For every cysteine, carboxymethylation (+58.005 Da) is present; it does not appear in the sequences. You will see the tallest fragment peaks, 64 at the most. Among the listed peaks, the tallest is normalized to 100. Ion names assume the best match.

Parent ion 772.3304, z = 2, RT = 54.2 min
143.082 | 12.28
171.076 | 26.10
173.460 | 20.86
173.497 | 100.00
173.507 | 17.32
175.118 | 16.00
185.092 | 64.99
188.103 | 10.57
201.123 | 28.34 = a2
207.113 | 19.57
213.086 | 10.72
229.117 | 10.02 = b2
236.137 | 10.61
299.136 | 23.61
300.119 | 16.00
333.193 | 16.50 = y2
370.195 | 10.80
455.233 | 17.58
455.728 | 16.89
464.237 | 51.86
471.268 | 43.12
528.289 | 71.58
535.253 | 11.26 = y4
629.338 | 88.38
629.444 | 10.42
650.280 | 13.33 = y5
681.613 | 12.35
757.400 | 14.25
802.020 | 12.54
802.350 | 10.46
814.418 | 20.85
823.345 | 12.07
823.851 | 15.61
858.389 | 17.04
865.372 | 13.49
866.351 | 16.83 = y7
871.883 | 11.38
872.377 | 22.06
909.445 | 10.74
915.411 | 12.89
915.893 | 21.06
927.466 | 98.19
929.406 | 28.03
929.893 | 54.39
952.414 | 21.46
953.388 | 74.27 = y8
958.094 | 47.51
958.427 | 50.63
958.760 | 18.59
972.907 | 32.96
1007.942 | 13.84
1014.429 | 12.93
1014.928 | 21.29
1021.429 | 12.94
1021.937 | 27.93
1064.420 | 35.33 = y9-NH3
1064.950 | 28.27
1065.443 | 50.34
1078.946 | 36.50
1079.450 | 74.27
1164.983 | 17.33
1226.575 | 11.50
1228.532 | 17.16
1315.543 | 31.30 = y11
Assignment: EVSFQSTDDSDWK
Reliability: good, 90%
Error: -0.8 ppm
Order not fixed by the main ion series: E1-V2, S3-Q5, T7-D8, S10-D11, W12-K13

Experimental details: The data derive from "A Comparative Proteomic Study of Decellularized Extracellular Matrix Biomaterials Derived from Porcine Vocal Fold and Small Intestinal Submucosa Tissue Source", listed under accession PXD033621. The sample was obtained from Sus scrofa. Sample conditions: material: vocal fold; treatment: native (not decellularized). Proteins were digested with trypsin. MS instrument: Orbitrap Fusion.